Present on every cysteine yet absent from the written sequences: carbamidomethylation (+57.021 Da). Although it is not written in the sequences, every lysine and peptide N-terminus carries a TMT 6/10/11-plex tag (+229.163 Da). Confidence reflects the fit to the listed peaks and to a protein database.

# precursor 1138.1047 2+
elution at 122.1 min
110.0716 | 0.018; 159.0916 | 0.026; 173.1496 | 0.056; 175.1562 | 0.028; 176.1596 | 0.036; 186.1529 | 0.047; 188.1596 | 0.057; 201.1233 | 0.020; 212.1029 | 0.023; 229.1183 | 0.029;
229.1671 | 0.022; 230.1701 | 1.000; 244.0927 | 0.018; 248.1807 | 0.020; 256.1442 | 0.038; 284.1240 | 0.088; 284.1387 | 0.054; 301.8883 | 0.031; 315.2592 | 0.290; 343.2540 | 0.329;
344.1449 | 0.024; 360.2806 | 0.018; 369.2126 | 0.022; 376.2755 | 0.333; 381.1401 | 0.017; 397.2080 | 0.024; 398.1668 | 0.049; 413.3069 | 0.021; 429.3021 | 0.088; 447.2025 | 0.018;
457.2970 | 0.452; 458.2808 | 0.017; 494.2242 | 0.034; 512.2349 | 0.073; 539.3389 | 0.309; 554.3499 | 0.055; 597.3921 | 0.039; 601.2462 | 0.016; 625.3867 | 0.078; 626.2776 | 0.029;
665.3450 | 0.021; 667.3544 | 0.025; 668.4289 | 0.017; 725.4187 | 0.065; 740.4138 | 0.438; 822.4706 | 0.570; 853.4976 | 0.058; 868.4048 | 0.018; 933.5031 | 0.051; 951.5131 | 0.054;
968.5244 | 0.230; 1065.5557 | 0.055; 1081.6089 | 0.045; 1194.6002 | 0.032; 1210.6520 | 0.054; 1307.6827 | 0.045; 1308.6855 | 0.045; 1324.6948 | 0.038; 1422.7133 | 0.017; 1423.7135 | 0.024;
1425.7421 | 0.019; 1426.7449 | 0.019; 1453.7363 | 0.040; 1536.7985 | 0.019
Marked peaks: 376.2755 (y1), 539.3389 (y2), 725.4187 (y3), 822.4706 (y4), 951.5131 (y5), 1065.5557 (y6), 1194.6002 (y7), 1307.6827 (y8), 1422.7133 (y9), 343.2540 (b1), 457.2970 (b2), 554.3499 (b3), 625.3867 (b4), 740.4138 (b5), 853.4976 (b6), 968.5244 (b7), 1081.6089 (b8), 1210.6520 (b9), 1324.6948 (b10), 1453.7363 (b11), 933.5031 (y5-H2O), 315.2592 (a1), 429.3021 (a2), 597.3921 (a4), 1425.7421 (a11), 201.1233 (int(DI-CO)), 212.1029 (int(NP)), 229.1183 (int(DI)), 244.0927 (int(EN)), 256.1442 (int(PW-CO)), 284.1240 (int(PAD)), 284.1387 (int(PW)), 344.1449 (int(DID)), 397.2080 (int(PADI)), 398.1668 (int(NPAD)), 447.2025 (int(PWY)), 512.2349 (int(PADID)), 159.0916 (immonium W), 230.1701 (intact tag), 1308.6855 (y8 13C), 1423.7135 (y9 13C), 1426.7449 (a11 13C)
Assignment: INPADIDLENEPWYK (prob. 0.99)
Molecular formula: C99[13C]8H161N21[15N]2O31; Calculated mass: 2274.1938 Da; Bond coverage: 14 of 14; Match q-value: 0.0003; Measured neutral mass: 2274.195 Da; Stretches of unproven order: none

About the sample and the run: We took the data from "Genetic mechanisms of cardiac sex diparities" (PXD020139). Species: Mus musculus. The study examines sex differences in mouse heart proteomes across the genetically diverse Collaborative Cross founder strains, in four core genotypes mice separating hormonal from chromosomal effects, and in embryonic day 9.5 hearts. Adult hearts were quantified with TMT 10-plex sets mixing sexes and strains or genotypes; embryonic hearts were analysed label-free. The protein sample was treated with trypsin for digestion. Fragment spectra were generated by HCD and measured on Q Exactive HF.